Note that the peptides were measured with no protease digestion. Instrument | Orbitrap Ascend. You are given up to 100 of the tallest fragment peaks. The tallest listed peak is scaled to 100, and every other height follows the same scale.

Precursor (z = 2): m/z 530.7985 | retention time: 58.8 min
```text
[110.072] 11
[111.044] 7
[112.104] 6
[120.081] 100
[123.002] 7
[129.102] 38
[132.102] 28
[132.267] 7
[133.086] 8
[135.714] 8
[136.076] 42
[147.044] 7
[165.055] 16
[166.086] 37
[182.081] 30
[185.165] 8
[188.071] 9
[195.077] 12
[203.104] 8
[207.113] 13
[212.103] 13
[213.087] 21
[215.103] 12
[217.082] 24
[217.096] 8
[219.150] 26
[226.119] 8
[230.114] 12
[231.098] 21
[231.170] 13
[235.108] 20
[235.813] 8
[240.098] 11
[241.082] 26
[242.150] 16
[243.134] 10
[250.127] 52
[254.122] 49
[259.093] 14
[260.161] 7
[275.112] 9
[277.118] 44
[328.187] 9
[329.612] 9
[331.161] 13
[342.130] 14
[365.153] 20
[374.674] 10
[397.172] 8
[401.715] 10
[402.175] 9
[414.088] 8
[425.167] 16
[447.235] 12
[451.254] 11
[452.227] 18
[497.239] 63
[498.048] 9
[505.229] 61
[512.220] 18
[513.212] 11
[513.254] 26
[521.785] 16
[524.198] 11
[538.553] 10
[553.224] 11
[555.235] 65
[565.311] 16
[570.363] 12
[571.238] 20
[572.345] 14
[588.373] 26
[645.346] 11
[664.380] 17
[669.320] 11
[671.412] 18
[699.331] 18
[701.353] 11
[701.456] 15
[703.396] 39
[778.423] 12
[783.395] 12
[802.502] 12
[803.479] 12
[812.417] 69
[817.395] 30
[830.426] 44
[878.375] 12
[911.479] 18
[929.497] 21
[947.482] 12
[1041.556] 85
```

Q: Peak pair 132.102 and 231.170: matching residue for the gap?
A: Subtraction gives 99.068, which matches the residue mass of valine (V) (99.068).

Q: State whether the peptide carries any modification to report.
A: No, there is none to report.

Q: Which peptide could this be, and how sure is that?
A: EETTQKLVL, 95%

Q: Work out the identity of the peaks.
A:
132.102  y1
231.098  a2
231.170  y2
241.082  b2-H2O
259.093  b2
342.130  b3-H2O
571.238  b5-H2O
699.331  b6-H2O
701.456  y6
802.502  y7
812.417  b7-H2O
830.426  b7
911.479  b8-H2O
929.497  b8

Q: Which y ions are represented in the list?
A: y1, y2, y6 and y7.